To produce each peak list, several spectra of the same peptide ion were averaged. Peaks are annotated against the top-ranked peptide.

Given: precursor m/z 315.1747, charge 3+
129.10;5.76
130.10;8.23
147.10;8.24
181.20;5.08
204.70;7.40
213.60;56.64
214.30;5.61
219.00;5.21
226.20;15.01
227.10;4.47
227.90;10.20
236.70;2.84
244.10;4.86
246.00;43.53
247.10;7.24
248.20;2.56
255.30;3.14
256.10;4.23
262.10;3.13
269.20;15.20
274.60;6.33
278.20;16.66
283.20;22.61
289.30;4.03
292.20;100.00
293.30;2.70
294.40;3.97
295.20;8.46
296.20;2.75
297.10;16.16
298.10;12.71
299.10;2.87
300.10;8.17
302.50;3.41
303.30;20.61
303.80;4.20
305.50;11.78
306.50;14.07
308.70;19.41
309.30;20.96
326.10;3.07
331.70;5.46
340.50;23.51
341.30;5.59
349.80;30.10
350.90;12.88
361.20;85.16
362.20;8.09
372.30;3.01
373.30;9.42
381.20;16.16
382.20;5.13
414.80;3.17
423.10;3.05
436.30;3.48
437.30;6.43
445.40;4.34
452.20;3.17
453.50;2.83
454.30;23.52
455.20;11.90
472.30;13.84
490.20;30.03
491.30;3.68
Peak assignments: 292.20 -> b5++, 361.20 -> y3+, 246.00 -> y2+ or y4++, 349.80 -> b6++, 490.20 -> y4+, 454.30 -> b4+, 309.30 -> precursor-H2O+++, 227.90 -> b4++, 147.10 -> y1+, 130.10 -> y1-NH3+, 362.20 -> y3+ M+1, 244.10 -> b2+, 491.30 -> y4+ M+1
Matches:
1. DKPLEDVK | 99%
Modified residues: none | Molecular formula: C41H70N10O15 | Monoisotopic mass: 942.5022 Da | Matched intensity: 45% | Cleavages seen: 5 of 7 | From protein: Peptidyl-prolyl cis-trans isomerase B (cyp4, O94273) | Location: 174-181

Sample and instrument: The sample derives from Schizosaccharomyces pombe. The data were collected using CID fragmentation. MS2 resolution: low (0.5 m/z tolerance).